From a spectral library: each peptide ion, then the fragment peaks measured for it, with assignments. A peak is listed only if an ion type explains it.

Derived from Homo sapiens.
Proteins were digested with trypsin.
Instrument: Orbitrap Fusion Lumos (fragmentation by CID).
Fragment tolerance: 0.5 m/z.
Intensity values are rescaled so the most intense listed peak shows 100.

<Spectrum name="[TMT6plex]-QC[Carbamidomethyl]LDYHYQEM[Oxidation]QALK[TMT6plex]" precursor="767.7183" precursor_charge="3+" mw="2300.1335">
<mz>376.36 489.40 523.97 560.47 561.43 669.73 688.57 689.48 734.15 746.71 747.53 778.79 807.65 835.63 836.53 907.31 909.55 910.53 964.69 1028.55 1029.62 1046.58 1092.69 1093.65 1255.68</mz>
<RelativeIntensity>10 12 16 9 3 15 7 3 16 100 13 12 7 5 4 14 7 4 4 4 2 4 5 4 3</RelativeIntensity>
<ion>"y(1)" "y(2)" "b(6) 2+" "y(3)" "y(3) isotope" "b(8) 2+" "y(4)" "y(4) isotope" "b(9) 2+" "b(4)" "b(4) isotope" "y(10) 2+" "b(10) 2+" "y(5)" "y(5) isotope" "b(12) 2+" "b(5)" "b(5) isotope" "y(6)" "b(6)-H2O" "b(6)-H2O isotope" "b(6)" "y(7)" "y(7) isotope" "y(8)"</ion>
</Spectrum>
Probability: 0.99

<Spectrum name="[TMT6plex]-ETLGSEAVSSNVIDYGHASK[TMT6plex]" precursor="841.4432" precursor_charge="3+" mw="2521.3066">
<mz>336.37 376.37 446.48 459.47 463.39 464.34 504.05 508.97 534.43 535.37 560.55 573.46 610.10 630.47 644.15 667.10 671.46 672.47 702.68 710.69 717.49 728.50 729.54 753.99 830.01 846.57 891.61 892.61 917.61 1006.66 1007.62 1016.74 1017.64 1030.52 1103.68 1104.65 1119.67 1120.69 1304.79 1403.80 1631.94</mz>
<RelativeIntensity>20 15 36 30 68 13 22 25 70 20 20 16 10 11 9 9 37 14 100 15 12 69 27 9 20 14 32 18 51 55 37 67 45 10 16 10 47 37 11 14 16</RelativeIntensity>
<ion>"y(4) 2+" "y(1)" "y(6) 2+" "b(7) 2+" "y(2)" "y(2) isotope" "y(7) 2+" "b(8) 2+" "y(3)" "y(3) isotope" "y(8) 2+" "b(3)" "y(9) 2+" "b(4)" "b(11)-H2O 2+" "y(10) 2+" "y(4)" "y(4) isotope" "b(12) 2+" "y(11) 2+" "b(5)" "y(5)" "y(5) isotope" "y(12) 2+" "y(14)-H2O 2+" "b(6)" "y(6)" "y(6) isotope" "b(7) or b(16)-H2O 2+" "y(7)" "y(7) isotope" "b(8)" "b(8) isotope" "b(18) 2+" "b(9)" "b(9) isotope" "y(8)" "y(8) isotope" "b(11)" "b(12)" "b(14)"</ion>
</Spectrum>
Probability: 0.99

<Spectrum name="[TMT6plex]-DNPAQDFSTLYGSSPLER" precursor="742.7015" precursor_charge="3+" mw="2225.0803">
<mz>459.30 509.37 514.36 515.38 594.42 601.45 602.47 603.38 627.37 651.01 659.80 688.48 755.48 760.90 770.03 804.51 813.55 848.09 857.04 870.49 890.53 908.54 909.62 1021.61 1104.57 1187.64 1205.66 1318.73</mz>
<RelativeIntensity>2 17 34 2 23 28 2 3 3 100 15 13 5 2 20 5 21 31 7 5 5 35 4 3 3 6 4 5</RelativeIntensity>
<ion>"b(2)" "b(7) 2+" "y(4)" "y(4) isotope" "b(9)-H2O 2+" "y(5)" "y(5) isotope" "b(9) 2+" "b(4)" "b(10)-H2O 2+" "b(10) 2+" "y(6)" "b(5)" "b(12)-H2O 2+" "b(12) 2+" "b(13)-H2O 2+" "b(13) 2+" "b(14)-H2O 2+" "b(14) 2+" "b(6)" "y(8)-H2O" "y(8)" "y(8) isotope" "y(9)" "b(8)" "b(9)-H2O" "b(9)" "b(10)"</ion>
</Spectrum>
Probability: 0.99

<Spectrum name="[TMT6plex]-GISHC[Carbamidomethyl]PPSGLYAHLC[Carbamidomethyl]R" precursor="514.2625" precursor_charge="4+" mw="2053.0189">
<mz>392.83 424.36 448.32 477.66 487.37 488.19 538.91 561.94 585.36 587.42 618.45 624.47 625.49 636.02 656.48 699.93 716.06 735.56 784.48</mz>
<RelativeIntensity>36 37 5 14 6 2 3 2 5 14 8 15 2 100 3 6 9 5 9</RelativeIntensity>
<ion>"b(5) 2+" "y(11) 3+" "y(3)" "y(12) 3+" "b(3)" "b(3) isotope" "y(9) 2+" "b(9) 2+" "y(4)" "y(10) 2+" "b(10) 2+" "b(4)" "b(4) isotope" "y(11) 2+" "y(5)" "b(11) 2+" "y(12) 2+" "b(12) 2+" "b(5) or y(13) 2+"</ion>
</Spectrum>
Probability: 0.99

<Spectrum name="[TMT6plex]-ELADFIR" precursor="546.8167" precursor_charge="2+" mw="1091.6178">
<mz>175.15 331.31 359.30 418.34 435.37 436.48 472.39 537.95 621.41 658.49 734.52 805.54 918.62</mz>
<RelativeIntensity>7 2 7 3 82 2 6 5 3 100 9 26 16</RelativeIntensity>
<ion>"y(1)" "a(1)" "b(1)" "y(3)-NH3" "y(3)" "y(3) isotope" "b(2)" "p-H2O 2+" "y(5)" "b(4)" "y(6)" "b(5)" "b(6)"</ion>
</Spectrum>
Probability: 0.98